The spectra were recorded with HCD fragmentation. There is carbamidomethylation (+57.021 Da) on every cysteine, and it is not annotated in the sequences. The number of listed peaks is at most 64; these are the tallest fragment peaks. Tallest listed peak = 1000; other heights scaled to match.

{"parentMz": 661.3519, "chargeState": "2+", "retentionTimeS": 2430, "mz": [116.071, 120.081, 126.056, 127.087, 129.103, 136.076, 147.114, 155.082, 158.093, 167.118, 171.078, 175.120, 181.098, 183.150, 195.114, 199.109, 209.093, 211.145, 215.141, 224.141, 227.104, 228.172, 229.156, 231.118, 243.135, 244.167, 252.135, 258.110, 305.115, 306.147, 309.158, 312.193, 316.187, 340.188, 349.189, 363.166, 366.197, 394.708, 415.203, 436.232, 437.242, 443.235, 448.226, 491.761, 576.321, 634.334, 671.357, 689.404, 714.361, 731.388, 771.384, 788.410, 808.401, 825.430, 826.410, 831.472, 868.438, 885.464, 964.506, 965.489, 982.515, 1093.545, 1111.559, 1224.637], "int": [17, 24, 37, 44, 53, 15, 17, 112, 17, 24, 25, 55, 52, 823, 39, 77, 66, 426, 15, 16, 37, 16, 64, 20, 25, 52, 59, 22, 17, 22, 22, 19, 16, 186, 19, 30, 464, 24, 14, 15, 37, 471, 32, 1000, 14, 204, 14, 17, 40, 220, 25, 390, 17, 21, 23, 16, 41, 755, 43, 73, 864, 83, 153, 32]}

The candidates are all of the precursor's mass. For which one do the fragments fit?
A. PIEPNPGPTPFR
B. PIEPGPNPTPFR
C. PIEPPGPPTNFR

C

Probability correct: 99%
Fragment annotation: 175.120 y1, 436.232 y3, 634.334 y5, 731.388 y6, 366.197 y6++, 788.410 y7, 394.708 y7++, 885.464 y8, 443.235 y8++, 982.515 y9, 491.761 y9++, 1111.559 y10, 1224.637 y11, 211.145 b2, 340.188 b3, 437.242 b4, 158.093 y1-NH3, 714.361 y6-NH3, 771.384 y7-NH3, 868.438 y8-NH3, 964.506 y9-H2O, 965.489 y9-NH3, 1093.545 y10-H2O, 183.150 a2, 312.193 a3, 127.087 int. PG-CO, 155.082 int. PG, 167.118 int. PP-CO, 181.098 int. PT-H2O, 195.114 int. PP, 199.109 int. PT, 209.093 int. EP-H2O, 215.141 int. IE-CO, 227.104 int. EP, 243.135 int. IE, 252.135 int. PPG, 349.189 int. PPGP, 363.166 int. TNF, 120.081 imm F